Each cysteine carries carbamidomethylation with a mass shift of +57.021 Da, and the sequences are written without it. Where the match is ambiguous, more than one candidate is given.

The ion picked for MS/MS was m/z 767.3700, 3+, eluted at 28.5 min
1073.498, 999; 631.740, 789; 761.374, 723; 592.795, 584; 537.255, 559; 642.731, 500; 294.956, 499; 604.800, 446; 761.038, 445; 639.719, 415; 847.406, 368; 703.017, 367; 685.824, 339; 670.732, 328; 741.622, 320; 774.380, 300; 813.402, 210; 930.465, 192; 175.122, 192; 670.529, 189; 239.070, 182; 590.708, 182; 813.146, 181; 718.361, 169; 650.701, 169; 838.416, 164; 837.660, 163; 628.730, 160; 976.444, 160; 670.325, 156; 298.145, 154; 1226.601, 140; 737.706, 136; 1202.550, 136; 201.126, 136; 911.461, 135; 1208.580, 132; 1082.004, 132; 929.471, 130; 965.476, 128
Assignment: QELATHLHPAEPEEGDSNVAR [0.90]
PTMs: none | Theoretical neutral mass: 2299.0829 Da | Mass error: +2.3 ppm | Matched intensity: 33% | Species: Homo sapiens | Measured neutral mass: 2299.088 Da
Peak labels: y1 = 175.122 | y7 = 718.361 | y8 = 847.406 | y9 = 976.444 | y10 = 1073.498 | y10++ = 537.255 | y11 = 1202.550 | y13++ = 685.824 | y18++ = 965.476 | precursor-H2O+++ = 761.374 | PAE internal = 298.145

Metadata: The origin of the sample is Homo sapiens. The fragmentation method was HCD.